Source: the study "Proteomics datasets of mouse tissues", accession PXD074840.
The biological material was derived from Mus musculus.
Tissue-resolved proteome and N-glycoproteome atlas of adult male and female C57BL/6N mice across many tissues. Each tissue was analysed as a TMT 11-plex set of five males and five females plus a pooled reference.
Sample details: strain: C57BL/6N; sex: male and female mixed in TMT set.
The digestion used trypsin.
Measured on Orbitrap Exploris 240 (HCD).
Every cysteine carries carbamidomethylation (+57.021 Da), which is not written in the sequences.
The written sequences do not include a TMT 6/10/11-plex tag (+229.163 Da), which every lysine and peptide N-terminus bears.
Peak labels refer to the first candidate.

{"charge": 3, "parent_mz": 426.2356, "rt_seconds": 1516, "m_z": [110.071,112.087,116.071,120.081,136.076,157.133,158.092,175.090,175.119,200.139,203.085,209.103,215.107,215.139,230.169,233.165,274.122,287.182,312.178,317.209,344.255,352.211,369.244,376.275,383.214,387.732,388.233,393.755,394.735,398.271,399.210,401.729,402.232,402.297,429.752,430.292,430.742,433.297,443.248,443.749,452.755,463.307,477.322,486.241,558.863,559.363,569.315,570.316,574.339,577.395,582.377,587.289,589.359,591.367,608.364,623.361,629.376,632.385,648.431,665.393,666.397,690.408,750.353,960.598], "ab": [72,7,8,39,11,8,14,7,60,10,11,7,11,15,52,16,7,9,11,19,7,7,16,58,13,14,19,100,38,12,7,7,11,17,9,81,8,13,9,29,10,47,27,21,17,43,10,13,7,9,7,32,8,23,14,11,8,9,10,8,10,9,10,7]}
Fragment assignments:
175.12,y1
312.18,y2
399.21,y3
486.24,y4
587.29,y5
750.35,y6
430.29,b2
690.41,b4
158.09,y1-17
402.30,a2
110.07,H immonium
112.09,R-17 immonium
136.08,Y immonium
230.17,cleaved tag
Candidate: SIPYTSSHR
Confidence in the match: fairly high, 90%
Other possibilities: nothing close
PTMs: only the fixed ones | Elemental formula: C53[13C]4H90N15[15N]O17 | Monoisotopic mass: 1275.6774 Da | Mass error: +5.9 ppm | Intensity explained: 33% | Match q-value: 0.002 | Stretches of unproven order: S1-I2